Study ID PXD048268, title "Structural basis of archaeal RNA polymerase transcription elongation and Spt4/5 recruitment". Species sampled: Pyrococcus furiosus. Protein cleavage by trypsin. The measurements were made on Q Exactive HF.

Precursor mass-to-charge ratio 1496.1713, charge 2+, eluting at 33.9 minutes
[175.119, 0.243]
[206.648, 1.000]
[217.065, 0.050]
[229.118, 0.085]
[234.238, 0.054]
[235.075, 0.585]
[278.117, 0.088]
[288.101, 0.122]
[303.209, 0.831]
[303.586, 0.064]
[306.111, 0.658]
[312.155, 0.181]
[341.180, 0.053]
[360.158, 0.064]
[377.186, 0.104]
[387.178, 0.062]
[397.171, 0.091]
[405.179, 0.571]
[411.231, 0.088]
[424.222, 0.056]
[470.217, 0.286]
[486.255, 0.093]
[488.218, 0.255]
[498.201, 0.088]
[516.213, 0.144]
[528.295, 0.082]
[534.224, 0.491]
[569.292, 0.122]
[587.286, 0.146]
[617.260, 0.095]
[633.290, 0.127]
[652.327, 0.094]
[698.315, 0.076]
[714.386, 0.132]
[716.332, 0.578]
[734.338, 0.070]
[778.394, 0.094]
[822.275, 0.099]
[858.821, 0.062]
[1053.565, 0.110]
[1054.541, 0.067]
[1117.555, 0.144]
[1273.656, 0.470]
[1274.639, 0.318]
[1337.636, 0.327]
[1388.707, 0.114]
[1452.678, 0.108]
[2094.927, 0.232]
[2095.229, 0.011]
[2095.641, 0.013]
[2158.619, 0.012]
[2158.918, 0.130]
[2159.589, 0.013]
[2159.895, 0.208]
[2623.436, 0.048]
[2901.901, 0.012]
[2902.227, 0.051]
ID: M[Oxidation]SAVEVTVPDTYDDDGYPIEGGVM[Oxidation]DKR
Conf.: confident
Mods: oxidation on M1 and oxidation on M24; Molecular formula: C126H195N31O49S2; Mass error: +4.0 ppm; Explained intensity: 52%; Precursor neutral mass: 2990.328 Da
Annotated peaks:
175.119,y1+
217.065,b2-H2O+
229.118,int. VE
235.075,b2+
278.117,a3+
288.101,b3-H2O+
306.111,b3+
312.155,int. VPD
341.180,b4-CH4SO+
377.186,a4+
405.179,b4+
516.213,b5-H2O+
534.224,b5+
569.292,b6-CH4SO+
633.290,b6+
714.386,y7-CH4SO+
716.332,b7-H2O+
734.338,b7+
778.394,y7+
1053.565,y10-CH4SO+
1273.656,y12-CH4SO+
1452.678,y13+
2094.927,y19-CH4SO+
2158.918,y19+